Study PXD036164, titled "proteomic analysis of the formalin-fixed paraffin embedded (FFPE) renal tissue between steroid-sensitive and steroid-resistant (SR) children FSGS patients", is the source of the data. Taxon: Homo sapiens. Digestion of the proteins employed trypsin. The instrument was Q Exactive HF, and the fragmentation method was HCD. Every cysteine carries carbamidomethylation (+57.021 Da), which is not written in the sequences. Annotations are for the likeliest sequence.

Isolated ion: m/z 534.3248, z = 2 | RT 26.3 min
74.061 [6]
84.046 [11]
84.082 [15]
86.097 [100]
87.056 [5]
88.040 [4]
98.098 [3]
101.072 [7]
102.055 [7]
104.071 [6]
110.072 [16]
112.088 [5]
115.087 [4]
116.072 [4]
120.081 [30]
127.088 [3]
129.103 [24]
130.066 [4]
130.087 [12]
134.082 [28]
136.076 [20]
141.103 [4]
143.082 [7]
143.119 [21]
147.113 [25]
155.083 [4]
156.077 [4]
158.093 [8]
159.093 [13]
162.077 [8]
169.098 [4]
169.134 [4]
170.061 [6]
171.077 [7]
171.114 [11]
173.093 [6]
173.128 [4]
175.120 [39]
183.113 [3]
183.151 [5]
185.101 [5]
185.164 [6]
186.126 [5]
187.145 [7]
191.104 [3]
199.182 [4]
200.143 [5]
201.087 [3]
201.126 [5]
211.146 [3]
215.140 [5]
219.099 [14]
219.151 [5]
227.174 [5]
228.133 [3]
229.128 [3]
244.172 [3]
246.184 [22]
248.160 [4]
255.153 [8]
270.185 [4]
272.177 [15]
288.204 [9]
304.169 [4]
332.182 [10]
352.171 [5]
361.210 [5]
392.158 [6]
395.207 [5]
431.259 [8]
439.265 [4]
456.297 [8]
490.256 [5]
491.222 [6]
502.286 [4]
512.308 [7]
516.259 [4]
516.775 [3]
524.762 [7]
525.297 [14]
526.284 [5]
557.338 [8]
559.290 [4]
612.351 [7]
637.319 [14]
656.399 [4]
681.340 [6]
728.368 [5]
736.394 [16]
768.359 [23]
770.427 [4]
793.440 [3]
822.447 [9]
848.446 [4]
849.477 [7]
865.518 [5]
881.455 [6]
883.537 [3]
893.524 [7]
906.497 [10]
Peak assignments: y1 +R = 175.120 | y4 +PLA = 456.297 | y5 +T = 557.338 | y6 +V = 656.399 | y8 +LN = 883.537 | b1 +[Formyl]-R = 185.101 | b5 = 612.351 | b8 +PLA = 893.524 | y1-NH3 = 158.093 | y2-NH3 = 229.128 | y4-NH3 = 439.265 | y8-H2O = 865.518 | b3-NH3 = 395.207 | immonium T = 74.061 | immonium L/I = 86.097 | immonium N = 87.056 | immonium R-NH3 = 112.088
Peptide call: [Formyl]-RLNVTPLAR [50%]
Observed mass: 1066.635 Da